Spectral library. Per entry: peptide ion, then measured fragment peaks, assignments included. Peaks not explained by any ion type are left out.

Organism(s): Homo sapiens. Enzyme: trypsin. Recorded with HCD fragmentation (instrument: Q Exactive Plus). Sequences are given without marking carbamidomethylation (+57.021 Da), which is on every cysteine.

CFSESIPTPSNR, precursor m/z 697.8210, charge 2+
102.056; 24 = immonium E | 120.081; 43 = immonium F | 133.043; 21 = a_1 | 175.119; 54 = y_1 | 280.111; 42 = a_2 |
308.105; 23 = b_2 | 395.138; 8 = b_3 | 473.245; 18 = y_4 | 671.348; 100 = y_6 | 871.458; 19 = y_8 |
1000.513; 8 = y_9 | 1087.546; 31 = y_10
Assignment confidence: firm